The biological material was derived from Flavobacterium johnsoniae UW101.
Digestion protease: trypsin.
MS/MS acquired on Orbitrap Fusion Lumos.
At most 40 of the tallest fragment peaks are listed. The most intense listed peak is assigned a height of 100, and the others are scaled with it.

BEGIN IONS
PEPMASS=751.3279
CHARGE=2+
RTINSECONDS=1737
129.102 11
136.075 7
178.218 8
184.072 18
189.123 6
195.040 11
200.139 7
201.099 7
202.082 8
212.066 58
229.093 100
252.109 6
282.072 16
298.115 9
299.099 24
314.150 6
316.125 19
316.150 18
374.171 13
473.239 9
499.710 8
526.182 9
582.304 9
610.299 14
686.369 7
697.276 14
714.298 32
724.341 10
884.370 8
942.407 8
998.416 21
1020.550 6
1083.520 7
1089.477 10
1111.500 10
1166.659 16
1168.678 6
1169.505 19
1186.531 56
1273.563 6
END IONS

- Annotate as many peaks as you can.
  229.093 b2 | 212.066 b2-NH3 | 1186.531 y10 | 714.298 y6 | 299.099 b3-NH3 | 316.125 b3 | 1169.505 y10-NH3 | 184.072 NS-H2O internal | 610.299 PFEVH internal | 697.276 y6-NH3 | 374.171 PFE internal | 724.341 PFEVHN internal | 1089.477 y9 | 473.239 PFEV internal | 526.182 HNC[Carbamidomethyl]N internal | 298.115 b3-H2O | 942.407 y8 | 202.082 NS internal | 201.099 a2 | 252.109 HN internal | 1273.563 y11 | 189.123 y2

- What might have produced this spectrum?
  * NNSPFEVHNC[Carbamidomethyl]NLG - confident, 99%

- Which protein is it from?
  Carbohydrate binding module family 6 protein (Fjoh_3324, A5FEN6), residues 886 to 898.

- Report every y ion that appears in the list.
  y2, y6, y8, y9, y10 and y11.